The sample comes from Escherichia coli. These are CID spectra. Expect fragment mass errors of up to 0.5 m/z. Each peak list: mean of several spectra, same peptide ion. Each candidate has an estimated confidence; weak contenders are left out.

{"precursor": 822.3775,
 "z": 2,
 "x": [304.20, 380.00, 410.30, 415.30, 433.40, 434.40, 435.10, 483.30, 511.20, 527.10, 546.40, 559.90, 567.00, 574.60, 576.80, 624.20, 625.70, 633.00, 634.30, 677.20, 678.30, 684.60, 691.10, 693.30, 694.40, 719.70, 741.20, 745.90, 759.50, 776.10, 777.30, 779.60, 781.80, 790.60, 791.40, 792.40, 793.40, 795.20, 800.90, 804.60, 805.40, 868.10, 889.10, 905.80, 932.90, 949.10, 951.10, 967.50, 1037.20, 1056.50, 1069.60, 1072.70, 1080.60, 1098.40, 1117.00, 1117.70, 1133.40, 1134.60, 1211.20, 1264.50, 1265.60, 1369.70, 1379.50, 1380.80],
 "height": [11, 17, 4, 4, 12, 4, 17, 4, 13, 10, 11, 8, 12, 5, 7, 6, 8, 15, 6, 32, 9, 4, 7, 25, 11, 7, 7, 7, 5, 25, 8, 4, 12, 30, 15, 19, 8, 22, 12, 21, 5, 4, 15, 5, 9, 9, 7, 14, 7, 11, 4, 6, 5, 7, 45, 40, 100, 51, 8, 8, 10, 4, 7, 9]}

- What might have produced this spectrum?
  1. YTDMPM(+15.99)LVMLEER (90%)
2. YTDM(+15.99)PMLVMLEER (5%)

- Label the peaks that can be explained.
  304.20 is y2; 380.00 is b3; 511.20 is b4; 546.40 is y4; 633.00 is y10^2; 677.20 is y5; 678.30 is y5 13C; 776.10 is y6; 868.10 is b7; 967.50 is b8; 1098.40 is b9; 1133.40 is y9; 1134.60 is y9 13C; 1264.50 is y10; 1379.50 is y11